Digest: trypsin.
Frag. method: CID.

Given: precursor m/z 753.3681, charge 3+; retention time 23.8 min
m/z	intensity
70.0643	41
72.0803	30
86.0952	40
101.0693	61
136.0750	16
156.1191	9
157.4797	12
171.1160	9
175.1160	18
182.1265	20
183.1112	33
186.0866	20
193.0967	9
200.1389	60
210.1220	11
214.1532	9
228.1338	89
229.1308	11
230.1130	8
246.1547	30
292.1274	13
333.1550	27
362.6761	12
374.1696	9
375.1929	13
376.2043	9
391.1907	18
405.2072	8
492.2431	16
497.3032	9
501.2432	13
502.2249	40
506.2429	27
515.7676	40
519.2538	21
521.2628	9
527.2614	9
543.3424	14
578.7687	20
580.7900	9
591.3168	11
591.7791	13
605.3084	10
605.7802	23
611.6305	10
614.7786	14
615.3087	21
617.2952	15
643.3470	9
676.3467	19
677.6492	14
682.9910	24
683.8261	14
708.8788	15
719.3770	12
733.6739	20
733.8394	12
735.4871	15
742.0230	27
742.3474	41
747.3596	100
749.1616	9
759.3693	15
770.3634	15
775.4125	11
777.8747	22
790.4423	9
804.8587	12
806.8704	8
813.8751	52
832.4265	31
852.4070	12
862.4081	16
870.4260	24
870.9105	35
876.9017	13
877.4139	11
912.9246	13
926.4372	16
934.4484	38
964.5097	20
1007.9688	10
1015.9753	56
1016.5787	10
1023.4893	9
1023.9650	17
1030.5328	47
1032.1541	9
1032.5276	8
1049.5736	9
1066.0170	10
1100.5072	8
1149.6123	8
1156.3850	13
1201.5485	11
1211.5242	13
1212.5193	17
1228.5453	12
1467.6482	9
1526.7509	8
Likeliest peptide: QVYQISPFNEPTGVAVMEAR, carrying a sodium ion in place of a proton (+21.982 Da) at an undetermined site - 0.90
Neutral mass: 2257.082 Da
Matched peaks: Imm-P at 70.0643, Imm-V at 72.0803, Imm-L/I at 86.0952, a1 at 101.0693, Imm-Y at 136.0750, y1 at 175.1160, a2 at 200.1389, b2-H2O at 210.1220, b2 at 228.1338, y2-NH3 at 229.1308, y2 at 246.1547, internal YQ at 292.1274, b3-NH3 at 374.1696, y3 at 375.1929, b3 at 391.1907, internal YQIS at 492.2431, b4-H2O at 501.2432, b4-NH3 at 502.2249, y4 at 506.2429, y10^2+ at 515.7676, b4 at 519.2538, y5 at 605.3084, b5-NH3 at 615.3087, y6 at 676.3467, b6 at 719.3770, precursor-H2O^3+ at 747.3596, y14^2+ at 770.3634, y7 at 775.4125, y15^2+ at 813.8751, y8 at 832.4265, y16^2+ at 870.4260, y17^2+ at 934.4484, y18^2+ at 1015.9753, y10 at 1030.5328, b10-NH3 at 1211.5242, b10-NH3 iso1 at 1212.5193, b10 at 1228.5453